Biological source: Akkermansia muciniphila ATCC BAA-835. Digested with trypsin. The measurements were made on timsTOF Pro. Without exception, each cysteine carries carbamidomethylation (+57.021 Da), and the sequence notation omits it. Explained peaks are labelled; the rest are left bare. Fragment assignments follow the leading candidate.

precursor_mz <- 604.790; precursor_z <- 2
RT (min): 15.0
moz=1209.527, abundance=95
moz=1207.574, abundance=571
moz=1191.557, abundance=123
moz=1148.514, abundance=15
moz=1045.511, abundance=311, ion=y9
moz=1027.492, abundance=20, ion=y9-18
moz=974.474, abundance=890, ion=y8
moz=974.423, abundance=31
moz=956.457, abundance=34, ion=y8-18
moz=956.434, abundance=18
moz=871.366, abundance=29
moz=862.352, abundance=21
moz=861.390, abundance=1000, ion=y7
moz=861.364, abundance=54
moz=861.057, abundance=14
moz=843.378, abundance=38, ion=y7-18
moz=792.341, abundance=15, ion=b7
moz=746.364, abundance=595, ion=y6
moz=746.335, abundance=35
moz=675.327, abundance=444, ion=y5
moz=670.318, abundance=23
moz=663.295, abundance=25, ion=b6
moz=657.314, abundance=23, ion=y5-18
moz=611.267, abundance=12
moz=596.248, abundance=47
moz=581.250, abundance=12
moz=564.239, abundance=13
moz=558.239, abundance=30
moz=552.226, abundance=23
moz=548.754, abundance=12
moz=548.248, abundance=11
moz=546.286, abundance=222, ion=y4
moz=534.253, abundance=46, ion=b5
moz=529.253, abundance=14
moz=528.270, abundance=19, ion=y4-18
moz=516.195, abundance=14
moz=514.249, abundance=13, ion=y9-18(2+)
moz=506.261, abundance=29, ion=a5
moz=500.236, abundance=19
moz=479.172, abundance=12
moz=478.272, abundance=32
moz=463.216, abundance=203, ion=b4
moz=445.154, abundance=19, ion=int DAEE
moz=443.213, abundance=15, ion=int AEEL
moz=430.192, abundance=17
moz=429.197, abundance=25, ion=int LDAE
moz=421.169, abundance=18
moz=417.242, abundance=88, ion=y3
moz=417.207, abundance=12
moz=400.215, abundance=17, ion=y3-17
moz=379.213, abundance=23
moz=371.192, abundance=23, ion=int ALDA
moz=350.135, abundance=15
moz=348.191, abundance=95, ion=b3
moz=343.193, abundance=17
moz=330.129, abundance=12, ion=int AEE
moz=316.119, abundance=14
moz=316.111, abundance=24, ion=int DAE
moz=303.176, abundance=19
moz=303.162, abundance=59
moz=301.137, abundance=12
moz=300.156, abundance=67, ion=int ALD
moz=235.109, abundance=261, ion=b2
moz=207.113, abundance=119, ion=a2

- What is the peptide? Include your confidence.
  YALDAEELER
Reliability: 0.99

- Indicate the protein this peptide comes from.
  cysteine-S-conjugate beta-lyase (Amuc_1798, B2UN05), residues 143 to 152.

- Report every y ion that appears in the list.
  y3, y4, y5, y6, y7, y8 and y9.

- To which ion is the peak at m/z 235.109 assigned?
  m/z 235.109 is identified as b2, representing the first 2 residues (YA), charge 1+.

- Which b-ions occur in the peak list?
  b2, b3, b4, b5, b6 and b7.